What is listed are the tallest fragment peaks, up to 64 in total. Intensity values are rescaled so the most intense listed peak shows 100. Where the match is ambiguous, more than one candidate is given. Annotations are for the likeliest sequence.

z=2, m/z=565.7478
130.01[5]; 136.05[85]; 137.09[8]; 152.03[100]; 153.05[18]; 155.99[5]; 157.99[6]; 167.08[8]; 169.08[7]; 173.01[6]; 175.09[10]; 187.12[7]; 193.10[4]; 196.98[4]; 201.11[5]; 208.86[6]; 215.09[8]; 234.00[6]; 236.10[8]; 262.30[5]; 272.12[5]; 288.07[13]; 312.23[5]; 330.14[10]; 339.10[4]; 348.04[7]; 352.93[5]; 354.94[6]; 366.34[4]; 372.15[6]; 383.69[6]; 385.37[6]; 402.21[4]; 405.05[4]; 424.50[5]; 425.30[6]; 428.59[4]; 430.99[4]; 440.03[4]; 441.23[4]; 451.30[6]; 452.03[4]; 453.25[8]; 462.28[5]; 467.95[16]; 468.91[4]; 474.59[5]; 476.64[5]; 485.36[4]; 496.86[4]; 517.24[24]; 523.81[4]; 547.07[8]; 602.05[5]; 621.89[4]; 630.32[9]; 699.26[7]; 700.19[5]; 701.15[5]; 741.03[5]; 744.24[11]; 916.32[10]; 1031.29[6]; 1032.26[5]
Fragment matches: y1 = 175.09 | a2 = 187.12 | b2-H2O = 196.98 | b2 = 215.09 | b3 = 272.12 | y3 = 517.24 | y4 = 630.32 | y5 = 744.24 | y7 = 916.32
Call: VDGDNIY[+79.9663]VR, high, 99%
Formula: C45H72N13O19P; Calculated mass: 1129.4805 Da; Precursor mass error: +0.5 ppm; Intensity explained: 15%; Protein: Band 4.1-like protein 2 (Epb41l2, O70318); Species: Mus musculus; Stretches of unproven order: V1-D2, Y7-V8

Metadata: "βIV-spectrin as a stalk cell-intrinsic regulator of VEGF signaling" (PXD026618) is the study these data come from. Organism of origin: Mus musculus. The mass spectrometer used for acquisition was Orbitrap Fusion Lumos. Fragment masses are of low resolution, good to about 0.5 m/z.